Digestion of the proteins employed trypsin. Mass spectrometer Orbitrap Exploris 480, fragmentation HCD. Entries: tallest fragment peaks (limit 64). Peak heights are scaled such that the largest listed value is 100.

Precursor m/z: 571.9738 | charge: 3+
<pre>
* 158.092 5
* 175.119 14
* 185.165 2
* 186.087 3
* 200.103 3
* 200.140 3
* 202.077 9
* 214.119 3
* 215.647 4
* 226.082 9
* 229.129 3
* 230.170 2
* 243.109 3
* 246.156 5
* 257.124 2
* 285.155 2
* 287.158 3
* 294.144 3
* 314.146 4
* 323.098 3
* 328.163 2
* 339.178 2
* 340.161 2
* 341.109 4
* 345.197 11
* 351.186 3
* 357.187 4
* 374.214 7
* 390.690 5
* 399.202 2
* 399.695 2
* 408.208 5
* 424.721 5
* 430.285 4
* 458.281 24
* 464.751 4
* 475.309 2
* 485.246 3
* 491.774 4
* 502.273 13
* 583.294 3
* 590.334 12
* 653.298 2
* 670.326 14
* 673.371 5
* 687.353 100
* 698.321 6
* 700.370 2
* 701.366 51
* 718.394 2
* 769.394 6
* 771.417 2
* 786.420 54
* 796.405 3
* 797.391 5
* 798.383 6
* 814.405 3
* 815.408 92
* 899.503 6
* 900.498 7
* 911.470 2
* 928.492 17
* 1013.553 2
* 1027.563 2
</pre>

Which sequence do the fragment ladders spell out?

For precursor m/z 571.9738 and charge 3+: neutral mass 1712.900 Da.

y ladder from the C-terminus, baseline water + proton = 19.018:
y1 175.119: +156.101 = R
y2 246.156: +71.037 = A
y3 374.214: +128.058 = Q
y4 502.273: +128.059 = Q
y6 687.353: +185.080 = tentatively A + N, or G + Q, order unknown
y7 786.420: +99.067 = V
y8 899.503: +113.083 = L/I
y9 1013.553: +114.050 = N
The last y ion falls 700.35 short of MH+, which corresponds to residues left unassigned

b ladder from the N-terminus, baseline proton = 1.007:
b1 345.197: +344.190 = D with the terminal +229.16
b2 458.281: +113.084 = L/I
b4 701.366: +243.085 = tentatively D + Q, or E + N, or G + W, order unknown
b5 815.408: +114.042 = N
b6 928.492: +113.084 = L/I
b7 1027.563: +99.071 = V

The steps fix [+229.1629]-DL<gap 243.085>NLV<gap 185.080>QQAR, where a mass stands for residues that they leave open. L stands for leucine or isoleucine, which have the same mass.

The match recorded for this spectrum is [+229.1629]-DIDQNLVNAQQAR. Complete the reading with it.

Gap 243.085 -> DQ (243.086)
Gap 185.080 -> NA (185.080)
The whole peptide comes to 1712.901 Da, against 1712.900 measured.

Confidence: secure, 99%
Fragment matches: 175.119 y1 | 246.156 y2 | 374.214 y3 | 502.273 y4 | 287.158 y5(2+) | 687.353 y6 | 786.420 y7 | 899.503 y8 | 1013.553 y9 | 345.197 b1 | 458.281 b2 | 701.366 b4 | 815.408 b5 | 928.492 b6 | 1027.563 b7 | 158.092 y1-NH3 | 229.129 y2-NH3 | 357.187 y3-NH3 | 485.246 y4-NH3 | 670.326 y6-NH3 | 769.394 y7-NH3 | 797.391 b5-H2O | 798.383 b5-NH3 | 911.470 b6-NH3 | 430.285 a2 | 673.371 a4 | 900.498 a6 | 186.087 int(NA) | 200.103 int(AQ) | 214.119 int(VN) | 243.109 int(QN) | 257.124 int(QQ) | 285.155 int(VNA) | 314.146 int(NAQ) | 328.163 int(AQQ) | 230.170 whole tag